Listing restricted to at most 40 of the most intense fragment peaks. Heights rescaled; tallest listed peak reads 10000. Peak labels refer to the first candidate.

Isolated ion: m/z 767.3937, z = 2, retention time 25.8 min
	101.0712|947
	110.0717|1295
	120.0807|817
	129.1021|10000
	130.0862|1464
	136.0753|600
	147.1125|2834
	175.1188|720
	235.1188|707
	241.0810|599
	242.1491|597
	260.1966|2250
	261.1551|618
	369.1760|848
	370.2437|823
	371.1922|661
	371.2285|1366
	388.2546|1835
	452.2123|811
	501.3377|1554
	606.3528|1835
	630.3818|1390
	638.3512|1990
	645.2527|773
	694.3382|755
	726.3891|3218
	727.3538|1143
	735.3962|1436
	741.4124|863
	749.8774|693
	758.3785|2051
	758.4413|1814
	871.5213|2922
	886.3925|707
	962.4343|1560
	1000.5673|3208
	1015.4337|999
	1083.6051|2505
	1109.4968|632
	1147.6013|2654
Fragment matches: [(147.1125, "y1"), (260.1966, "y2"), (388.2546, "y3"), (501.3377, "y4"), (630.3818, "y5"), (758.4413, "y6"), (871.5213, "y7"), (1000.5673, "y8"), (1147.6013, "y9"), (638.3512, "y10++"), (694.3382, "b11++"), (129.1021, "y1-H2O"), (130.0862, "y1-NH3"), (370.2437, "y3-H2O"), (371.2285, "y3-NH3"), (741.4124, "y6-NH3"), (1083.6051, "y9-CH4SO"), (606.3528, "y10-CH4SO++"), (241.0810, "b2-H2O"), (369.1760, "b3-H2O"), (645.2527, "b5-H2O"), (886.3925, "b7-H2O"), (1015.4337, "b8-H2O"), (735.3962, "p-CH4SO++"), (242.1491, "internal-LQ"), (371.1922, "internal-ELQ"), (101.0712, "imm. Q")]
Peptide: EEKM(+15.99)ELQEIQLK (confidence 50%); else EEKM(+15.99)EIQEIQLK (confidence 50%)
Measured neutral mass: 1532.773 Da

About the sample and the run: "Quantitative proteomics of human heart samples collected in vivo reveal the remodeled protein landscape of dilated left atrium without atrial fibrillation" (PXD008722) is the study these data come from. The sample material stems from Homo sapiens. Conditions of this sample: material: right atrium biopsy; clinical group: mitral valve regurgitation; fraction: 8. The digesting enzyme was trypsin. Spectra from Q Exactive, fragmentation method HCD.